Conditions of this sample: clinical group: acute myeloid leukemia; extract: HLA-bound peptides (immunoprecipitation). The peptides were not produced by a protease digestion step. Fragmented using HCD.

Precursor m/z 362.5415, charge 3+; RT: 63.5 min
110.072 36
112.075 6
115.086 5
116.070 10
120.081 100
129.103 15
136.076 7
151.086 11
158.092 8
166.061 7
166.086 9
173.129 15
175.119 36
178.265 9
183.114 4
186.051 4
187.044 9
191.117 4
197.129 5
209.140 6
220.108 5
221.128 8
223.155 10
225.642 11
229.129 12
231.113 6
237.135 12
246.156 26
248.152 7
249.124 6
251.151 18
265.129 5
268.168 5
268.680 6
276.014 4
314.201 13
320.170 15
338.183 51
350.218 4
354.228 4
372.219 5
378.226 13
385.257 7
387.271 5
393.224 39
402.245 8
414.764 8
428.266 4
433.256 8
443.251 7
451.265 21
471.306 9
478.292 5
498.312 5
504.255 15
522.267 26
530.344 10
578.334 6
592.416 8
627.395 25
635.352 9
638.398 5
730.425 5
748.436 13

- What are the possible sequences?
  TVHLIEFAR, confident, 99%

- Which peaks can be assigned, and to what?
  110.07 is imm H, 120.08 is imm F, 158.09 is y1-NH3, 173.13 is a2, 175.12 is y1, 183.11 is b2-H2O, 209.14 is int VH-CO, 223.16 is int HL-CO, 229.13 is y2-NH3, 237.14 is int VH, 246.16 is y2, 251.15 is int HL, 320.17 is b3-H2O, 338.18 is b3, 350.22 is int VHL, 393.22 is y3, 433.26 is b4-H2O, 443.25 is y7²⁺, 451.27 is b4, 504.26 is y4-H2O, 522.27 is y4, 635.35 is y5, 730.43 is y6-H2O, 748.44 is y6

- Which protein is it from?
  Perilipin-2 (PLIN2, Q99541), residues 256 to 264.